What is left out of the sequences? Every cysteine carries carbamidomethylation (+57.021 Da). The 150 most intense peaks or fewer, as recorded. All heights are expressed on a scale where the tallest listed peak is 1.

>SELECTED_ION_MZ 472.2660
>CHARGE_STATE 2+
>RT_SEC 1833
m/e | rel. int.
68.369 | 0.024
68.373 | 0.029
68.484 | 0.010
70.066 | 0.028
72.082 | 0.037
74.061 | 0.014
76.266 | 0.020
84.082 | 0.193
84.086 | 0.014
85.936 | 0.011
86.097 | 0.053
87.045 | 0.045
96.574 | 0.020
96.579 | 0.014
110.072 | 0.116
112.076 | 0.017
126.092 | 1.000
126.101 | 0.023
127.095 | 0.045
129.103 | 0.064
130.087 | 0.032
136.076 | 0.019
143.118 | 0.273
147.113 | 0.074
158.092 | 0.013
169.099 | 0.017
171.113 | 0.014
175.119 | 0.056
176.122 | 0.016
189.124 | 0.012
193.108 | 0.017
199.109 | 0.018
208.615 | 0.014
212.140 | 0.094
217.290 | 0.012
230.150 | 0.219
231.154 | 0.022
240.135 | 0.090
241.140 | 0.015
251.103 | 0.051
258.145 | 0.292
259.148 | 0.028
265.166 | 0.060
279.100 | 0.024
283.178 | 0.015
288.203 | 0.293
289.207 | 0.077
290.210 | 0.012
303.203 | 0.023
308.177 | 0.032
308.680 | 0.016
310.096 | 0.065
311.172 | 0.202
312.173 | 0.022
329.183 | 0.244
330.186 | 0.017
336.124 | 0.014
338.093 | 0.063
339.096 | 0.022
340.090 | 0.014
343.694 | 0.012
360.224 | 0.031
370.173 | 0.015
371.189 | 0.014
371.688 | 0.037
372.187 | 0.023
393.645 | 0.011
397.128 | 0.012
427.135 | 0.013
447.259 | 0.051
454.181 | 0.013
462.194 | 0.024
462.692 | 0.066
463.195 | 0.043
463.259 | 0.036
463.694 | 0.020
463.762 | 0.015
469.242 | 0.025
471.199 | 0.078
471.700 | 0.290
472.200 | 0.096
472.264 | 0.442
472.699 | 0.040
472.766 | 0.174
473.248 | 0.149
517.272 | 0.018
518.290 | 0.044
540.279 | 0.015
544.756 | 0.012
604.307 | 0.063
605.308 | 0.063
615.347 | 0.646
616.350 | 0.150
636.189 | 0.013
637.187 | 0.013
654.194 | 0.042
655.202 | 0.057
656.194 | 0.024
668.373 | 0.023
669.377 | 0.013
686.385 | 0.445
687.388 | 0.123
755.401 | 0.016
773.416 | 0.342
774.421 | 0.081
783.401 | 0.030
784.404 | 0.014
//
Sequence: [+42.0106]-KSAPASGGVK
Confidence: low, 50%
Could also be: K[+42.0106]SAPASGGVK - low, 40%
Too few site-determining ions to place the modification firmly.
Observed mass: 942.517 Da
Assignments (best match):
mz,ion
70.066,imm(P)
72.082,imm(V)
84.082,imm(K-NH3)
129.103,y1-H2O
130.087,y1-NH3
143.118,a1
147.113,y1
169.099,int. AP
171.113,b1
230.150,a2
231.154,a2 13C
240.135,b2-H2O
241.140,b2-H2O 13C
258.145,b2
259.148,b2 13C
303.203,y3
308.177,y7++
308.680,y7++ 13C
311.172,b3-H2O
312.173,b3-H2O 13C
329.183,b3
330.186,b3 13C
343.694,y8++
360.224,y4
370.173,int. PASGG
447.259,y5
463.259,p-H2O++
463.762,p-H2O++ 13C
469.242,int. PASGGV
472.264,p++
472.766,p++ 13C
518.290,y6
615.347,y7
616.350,y7 13C
668.373,y8-H2O
669.377,y8-H2O 13C
686.385,y8
687.388,y8 13C
755.401,y9-H2O
773.416,y9
774.421,y9 13C

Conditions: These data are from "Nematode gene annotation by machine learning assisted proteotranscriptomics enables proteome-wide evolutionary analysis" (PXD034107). Sampled organism(s): Caenorhabditis elegans. Digestion: trypsin. Fragmentation by HCD; spectra measured on Q Exactive.